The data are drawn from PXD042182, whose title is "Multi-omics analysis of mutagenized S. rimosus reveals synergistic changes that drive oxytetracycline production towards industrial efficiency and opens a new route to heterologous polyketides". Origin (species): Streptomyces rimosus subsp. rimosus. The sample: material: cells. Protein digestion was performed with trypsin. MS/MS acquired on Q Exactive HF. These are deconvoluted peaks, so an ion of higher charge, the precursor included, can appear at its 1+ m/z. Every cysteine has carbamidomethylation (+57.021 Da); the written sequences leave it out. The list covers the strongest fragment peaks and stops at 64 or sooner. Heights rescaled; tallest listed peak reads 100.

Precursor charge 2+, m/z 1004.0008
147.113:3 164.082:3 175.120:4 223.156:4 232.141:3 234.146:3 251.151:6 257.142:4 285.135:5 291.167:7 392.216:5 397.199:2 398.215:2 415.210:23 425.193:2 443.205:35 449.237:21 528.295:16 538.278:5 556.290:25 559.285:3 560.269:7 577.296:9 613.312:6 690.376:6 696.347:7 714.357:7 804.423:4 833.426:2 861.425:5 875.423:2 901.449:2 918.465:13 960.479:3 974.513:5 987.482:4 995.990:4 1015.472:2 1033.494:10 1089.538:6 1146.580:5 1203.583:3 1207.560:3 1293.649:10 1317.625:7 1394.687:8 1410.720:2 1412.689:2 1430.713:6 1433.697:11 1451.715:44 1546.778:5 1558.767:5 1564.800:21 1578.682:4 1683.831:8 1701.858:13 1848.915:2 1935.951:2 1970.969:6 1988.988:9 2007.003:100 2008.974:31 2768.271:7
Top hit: ASFHLGTFLDNNLQGTGSK (prob. 99%)
Molecular formula: C88H135N25O29
Theoretical neutral mass: 2005.9858 Da
Intensity explained: 83%
Protein: Disulfide bond formation protein D (bdbD2, A0ABY3Z9U1)
Precursor neutral mass: 2005.987 Da
Fragment ions:
147.113 y1+
223.156 int. HL-CO
234.146 y2+
251.151 int. HL
257.142 int. FH-CO
285.135 int. FH
291.167 y3+
392.216 y4+
415.210 a4+
425.193 b4-H2O+
443.205 b4+
449.237 y5+
528.295 a5+
538.278 b5-H2O+
556.290 b5+
559.285 y6-H2O+
560.269 y6-NH3+
577.296 y6+
613.312 b6+
690.376 y7+
696.347 b7-H2O+
714.357 b7+
804.423 y8+
861.425 b8+
918.465 y9+
974.513 b9+
1033.494 y10+
1089.538 b10+
1146.580 y11+
1203.583 b11+
1293.649 y12+
1317.625 b12+
1394.687 y13+
1412.689 b13-H2O+
1430.713 b13+
1433.697 y14-H2O+
1451.715 y14+
1546.778 y15-H2O+
1558.767 b14+
1564.800 y15+
1701.858 y16+
1848.915 y17+
1935.951 y18+
2007.003 precursor+